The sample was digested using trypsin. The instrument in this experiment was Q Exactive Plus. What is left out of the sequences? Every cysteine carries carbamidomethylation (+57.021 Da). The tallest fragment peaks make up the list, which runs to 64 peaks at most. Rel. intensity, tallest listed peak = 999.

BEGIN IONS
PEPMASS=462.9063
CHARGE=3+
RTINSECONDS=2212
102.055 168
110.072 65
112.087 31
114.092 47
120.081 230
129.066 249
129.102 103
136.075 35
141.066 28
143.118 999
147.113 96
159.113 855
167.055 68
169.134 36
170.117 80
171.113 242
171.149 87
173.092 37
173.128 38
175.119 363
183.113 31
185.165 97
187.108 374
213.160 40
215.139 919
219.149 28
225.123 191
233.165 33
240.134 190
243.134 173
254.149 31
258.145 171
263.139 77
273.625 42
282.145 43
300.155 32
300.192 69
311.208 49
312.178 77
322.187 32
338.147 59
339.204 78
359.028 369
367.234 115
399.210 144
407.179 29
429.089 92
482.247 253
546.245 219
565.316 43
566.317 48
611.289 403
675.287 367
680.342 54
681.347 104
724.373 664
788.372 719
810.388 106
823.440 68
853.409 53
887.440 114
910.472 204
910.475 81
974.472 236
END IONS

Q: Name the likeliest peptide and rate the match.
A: EIGISVLEM[+15.9949]SHR
P(correct): 99%

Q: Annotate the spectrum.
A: 175.119 is y1; 312.178 is y2; 399.210 is y3; 546.245 is y4; 273.625 is y4^2; 675.287 is y5; 338.147 is y5^2; 788.372 is y6; 887.440 is y7; 974.472 is y8; 243.134 is b2; 300.155 is b3; 482.247 is y4-CH4SO; 611.289 is y5-CH4SO; 724.373 is y6-CH4SO; 823.440 is y7-CH4SO; 910.475 is y8-CH4SO; 225.123 is b2-H2O; 282.145 is b3-H2O; 102.055 is a1; 215.139 is a2; 240.134 is int. GIS-H2O; 258.145 is int. GIS; 300.192 is int. ISV; 110.072 is H immonium; 112.087 is R-NH3 immonium